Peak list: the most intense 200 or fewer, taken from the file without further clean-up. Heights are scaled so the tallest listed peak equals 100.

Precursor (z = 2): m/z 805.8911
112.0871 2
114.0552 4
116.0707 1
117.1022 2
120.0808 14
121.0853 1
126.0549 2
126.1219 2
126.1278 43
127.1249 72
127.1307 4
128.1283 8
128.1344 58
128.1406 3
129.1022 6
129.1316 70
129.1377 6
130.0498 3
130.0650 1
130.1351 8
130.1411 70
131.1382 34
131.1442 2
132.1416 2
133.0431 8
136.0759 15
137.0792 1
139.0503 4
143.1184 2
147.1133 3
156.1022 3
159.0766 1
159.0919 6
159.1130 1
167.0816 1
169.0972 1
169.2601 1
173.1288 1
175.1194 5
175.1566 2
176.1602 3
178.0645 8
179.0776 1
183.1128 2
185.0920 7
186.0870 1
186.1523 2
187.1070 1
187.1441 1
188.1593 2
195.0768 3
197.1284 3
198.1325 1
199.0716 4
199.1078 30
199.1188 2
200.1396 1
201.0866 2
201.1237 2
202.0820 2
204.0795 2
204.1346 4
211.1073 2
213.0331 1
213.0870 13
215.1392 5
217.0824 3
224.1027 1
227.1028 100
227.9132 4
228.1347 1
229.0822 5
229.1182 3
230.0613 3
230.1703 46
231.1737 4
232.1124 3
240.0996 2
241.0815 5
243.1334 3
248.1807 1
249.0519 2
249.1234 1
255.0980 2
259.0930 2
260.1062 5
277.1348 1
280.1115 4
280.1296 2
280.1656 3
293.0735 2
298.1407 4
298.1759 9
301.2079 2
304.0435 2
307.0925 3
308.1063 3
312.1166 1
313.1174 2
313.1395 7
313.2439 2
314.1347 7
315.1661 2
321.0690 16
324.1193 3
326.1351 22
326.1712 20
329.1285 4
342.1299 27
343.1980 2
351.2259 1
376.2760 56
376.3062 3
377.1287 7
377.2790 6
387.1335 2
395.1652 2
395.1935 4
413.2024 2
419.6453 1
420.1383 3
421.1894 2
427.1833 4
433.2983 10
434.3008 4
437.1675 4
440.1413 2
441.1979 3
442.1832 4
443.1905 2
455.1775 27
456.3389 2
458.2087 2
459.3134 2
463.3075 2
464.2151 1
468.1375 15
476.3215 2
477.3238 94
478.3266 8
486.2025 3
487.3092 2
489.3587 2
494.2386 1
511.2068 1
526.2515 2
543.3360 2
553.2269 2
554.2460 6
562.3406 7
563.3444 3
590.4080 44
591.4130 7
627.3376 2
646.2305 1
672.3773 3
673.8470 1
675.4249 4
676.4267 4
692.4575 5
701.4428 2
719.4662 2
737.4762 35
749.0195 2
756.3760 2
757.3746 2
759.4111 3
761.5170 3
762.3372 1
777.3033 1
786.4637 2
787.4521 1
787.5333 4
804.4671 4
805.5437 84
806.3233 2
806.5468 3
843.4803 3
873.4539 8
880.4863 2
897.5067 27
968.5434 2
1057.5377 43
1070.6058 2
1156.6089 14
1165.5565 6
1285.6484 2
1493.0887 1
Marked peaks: b1 114.0552; F immonium 120.0808; F immonium 13C 121.0853; reporter 126.1219; reporter 126.1278; reporter 127.1249; reporter 127.1307; reporter 128.1283; reporter 128.1344; reporter 128.1406; reporter 129.1316; reporter 129.1377; reporter 130.1351; reporter 130.1411; reporter 131.1382; reporter 131.1442; reporter 13C 132.1416; C(cam) immonium 133.0431; internal DP-CO 185.0920; internal IT-CO 187.1441; internal IT-H2O 197.1284; internal PE-CO 199.1078; a2 201.0866; internal EV-CO 201.1237; internal EV-H2O 211.1073; internal DP 213.0870; internal IT 215.1392; internal PE 227.1028; b2 229.0822; internal EV 229.1182; cleaved tag 230.1703; cleaved tag 13C 231.1737; internal VC[+57.0215]-CO 232.1124; internal VC[+57.0215] 260.1062; internal C[+57.0215]F-CO 280.1115; internal C[+57.0215]C[+57.0215]-CO 293.0735; a3 298.1407; internal C[+57.0215]F 308.1063; internal C[+57.0215]C[+57.0215] 321.0690; internal DPE-H2O 324.1193; b3 326.1351; internal PEV 326.1712; internal DPE 342.1299; y1 376.2760; y1 13C 377.2790; internal VC[+57.0215]C[+57.0215] 420.1383; internal C[+57.0215]FI 421.1894; a4 427.1833; b4-H2O 437.1675; internal DPEV 441.1979; b4 455.1775; y2-H2O 459.3134; internal C[+57.0215]C[+57.0215]F 468.1375; y2 477.3238; y2 13C 478.3266; internal PEVC[+57.0215] 486.2025; a5 526.2515; b5 554.2460; y3 590.4080; y3 13C 591.4130; internal PEVC[+57.0215]C[+57.0215] 646.2305; y4-H2O 719.4662; y4 737.4762; y5-NH3 880.4863; y5 897.5067; y6 1057.5377; y7 1156.6089; y8 1285.6484
Best candidate: [+42.0106]-ADPEVC[+57.0215]C[+57.0215]FITK[+229.1629] [99%]
Modified residues: acetylation on the N-terminus, carbamidomethylation on C6, carbamidomethylation on C7 and a TMT 6/10/11-plex tag on K11 | Precursor error: -0.4 ppm | Explained intensity: 73% | From protein: Zinc finger CCCH-type antiviral protein 1 (ZC3HAV1, Q7Z2W4) | Residues: 2-12 | Species: Homo sapiens | Measured neutral mass: 1609.768 Da | Stretches of unproven order: none

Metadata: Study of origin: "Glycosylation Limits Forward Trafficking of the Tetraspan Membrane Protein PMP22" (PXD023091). Biological source: Homo sapiens. Sample conditions: strain: HEK293; material: cell lysate; treatment: anti-myc co-immunoprecipitation (PMP22 bait); extract: anti-myc immunoprecipitate; method: TMT 6-plex, MudPIT LC-MS/MS. Digest: trypsin. The experiment used HCD for fragmentation.